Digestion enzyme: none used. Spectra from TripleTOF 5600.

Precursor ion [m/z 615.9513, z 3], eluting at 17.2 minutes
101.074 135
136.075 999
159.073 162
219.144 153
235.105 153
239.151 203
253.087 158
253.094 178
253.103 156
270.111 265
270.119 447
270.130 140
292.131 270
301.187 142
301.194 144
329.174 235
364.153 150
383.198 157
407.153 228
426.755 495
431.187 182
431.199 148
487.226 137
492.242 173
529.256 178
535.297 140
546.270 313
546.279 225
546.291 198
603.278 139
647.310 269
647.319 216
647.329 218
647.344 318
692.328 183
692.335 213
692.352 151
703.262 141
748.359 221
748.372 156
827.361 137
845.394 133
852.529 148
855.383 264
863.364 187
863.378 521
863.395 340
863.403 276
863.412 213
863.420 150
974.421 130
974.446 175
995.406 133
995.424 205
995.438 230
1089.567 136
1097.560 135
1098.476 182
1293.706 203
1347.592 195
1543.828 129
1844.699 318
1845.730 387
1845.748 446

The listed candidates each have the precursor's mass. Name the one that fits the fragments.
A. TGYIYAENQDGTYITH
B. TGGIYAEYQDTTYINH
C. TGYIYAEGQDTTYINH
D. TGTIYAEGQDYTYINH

It's B: TGGIYAEYQDTTYINH. b and y ions matched: 0 for A, 10 for B, 8 for C and 4 for D.

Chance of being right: 99%
Identified fragments: 136.075 = immonium Y | 253.094 = y2-NH3 | 270.119 = y2 | 364.153 = internal YAE | 383.198 = y3 | 407.153 = internal YQD | 487.226 = y8-H2O 2+ | 492.242 = b5 | 546.270 = y4 | 647.319 = y5 | 692.328 = b7 | 748.359 = y6 | 845.394 = y7-H2O | 855.383 = b8 | 863.395 = y7 | 974.421 = y8-NH3 | 1098.476 = b10